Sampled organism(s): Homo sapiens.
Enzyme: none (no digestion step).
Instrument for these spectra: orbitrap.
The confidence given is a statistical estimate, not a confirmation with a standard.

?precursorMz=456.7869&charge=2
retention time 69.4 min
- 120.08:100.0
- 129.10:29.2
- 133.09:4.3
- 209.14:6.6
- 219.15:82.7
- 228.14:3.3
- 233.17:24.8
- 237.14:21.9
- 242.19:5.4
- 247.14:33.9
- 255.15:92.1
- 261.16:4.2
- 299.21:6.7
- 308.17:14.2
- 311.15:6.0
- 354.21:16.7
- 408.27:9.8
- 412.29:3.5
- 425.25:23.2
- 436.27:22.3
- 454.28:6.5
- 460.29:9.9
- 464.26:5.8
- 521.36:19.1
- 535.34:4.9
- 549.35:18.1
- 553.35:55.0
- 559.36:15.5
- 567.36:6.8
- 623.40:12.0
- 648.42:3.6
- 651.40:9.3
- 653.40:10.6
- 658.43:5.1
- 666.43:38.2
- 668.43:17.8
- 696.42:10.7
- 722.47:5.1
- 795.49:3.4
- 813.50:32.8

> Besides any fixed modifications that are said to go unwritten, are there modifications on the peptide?
Nope.

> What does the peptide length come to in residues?
It contains 8 residues.

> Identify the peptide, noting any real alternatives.
VFIKAVHV
Reliability: 99%

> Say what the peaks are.
255.15 -> y2, 354.21 -> y3, 425.25 -> y4, 553.35 -> y5, 666.43 -> y6, 813.50 -> y7, 247.14 -> b2, 559.36 -> b5, 658.43 -> b6, 795.49 -> b7, 237.14 -> y2-H2O, 219.15 -> a2, 233.17 -> FI-CO internal, 242.19 -> IK internal, 261.16 -> FI internal, 299.21 -> KAV internal, 308.17 -> AVH internal, 412.29 -> IKAV internal, 436.27 -> KAVH internal, 460.29 -> FIKA internal, 120.08 -> imm F

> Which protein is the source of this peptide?
Immunoglobulin J chain (JCHAIN, P01591), residues 13 to 20.

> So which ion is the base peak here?
The signal at m/z 120.08 is annotated imm F: the immonium ion of phenylalanine.

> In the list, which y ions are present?
y2, y3, y4, y5, y6 and y7.

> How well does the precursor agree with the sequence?
0.0 ppm, based on a calculated m/z of 456.7869.